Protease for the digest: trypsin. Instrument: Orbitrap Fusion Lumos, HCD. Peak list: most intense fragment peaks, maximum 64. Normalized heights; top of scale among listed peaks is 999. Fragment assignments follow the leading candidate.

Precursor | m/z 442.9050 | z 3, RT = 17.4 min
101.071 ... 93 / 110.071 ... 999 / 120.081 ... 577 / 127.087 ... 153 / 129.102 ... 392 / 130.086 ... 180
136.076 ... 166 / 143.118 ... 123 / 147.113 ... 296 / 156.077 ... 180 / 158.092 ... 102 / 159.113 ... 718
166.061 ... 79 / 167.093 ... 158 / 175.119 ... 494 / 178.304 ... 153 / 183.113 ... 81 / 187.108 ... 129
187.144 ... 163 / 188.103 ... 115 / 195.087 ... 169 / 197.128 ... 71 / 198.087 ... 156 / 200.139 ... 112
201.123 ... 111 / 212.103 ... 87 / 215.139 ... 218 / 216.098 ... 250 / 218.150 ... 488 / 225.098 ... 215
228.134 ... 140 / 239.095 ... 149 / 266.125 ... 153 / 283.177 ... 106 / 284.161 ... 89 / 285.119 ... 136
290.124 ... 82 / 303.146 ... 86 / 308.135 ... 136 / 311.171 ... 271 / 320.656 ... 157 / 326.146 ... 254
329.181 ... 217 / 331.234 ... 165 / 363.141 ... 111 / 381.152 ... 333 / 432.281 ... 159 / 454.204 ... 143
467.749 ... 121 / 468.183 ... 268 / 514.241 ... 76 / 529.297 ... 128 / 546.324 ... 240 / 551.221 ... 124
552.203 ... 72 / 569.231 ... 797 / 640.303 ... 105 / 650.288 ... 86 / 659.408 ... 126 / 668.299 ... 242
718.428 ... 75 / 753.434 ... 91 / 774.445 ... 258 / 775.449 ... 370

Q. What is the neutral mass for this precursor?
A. (m/z − 1.00728) × 3 = 1325.693 Da.

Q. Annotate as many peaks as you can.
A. 147.113 y1 +K, 218.150 y2 +A, 331.234 y3 +I, 432.281 y4 +T, 546.324 y5 +N, 659.408 y6 +L, 326.146 b3 +TSH, 454.204 b4 +Q, 569.231 b5 +D, 285.119 b5^2, 668.299 b6 +V, 129.102 y1-18, 130.086 y1-17, 200.139 y2-18, 201.123 y2-17, 529.297 y5-17, 308.135 b3-18, 551.221 b5-18, 552.203 b5-17, 650.288 b6-18, 640.303 a6, 311.171 internal-LNT-18, 329.181 internal-LNT, 381.152 internal-HQD, 468.183 internal-SHQD, 101.071 imm(Q), 110.071 imm(H)

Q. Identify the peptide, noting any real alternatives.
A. TSHQDVLNTIAK - 0.99

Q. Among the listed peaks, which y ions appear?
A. y1, y2, y3, y4, y5 and y6.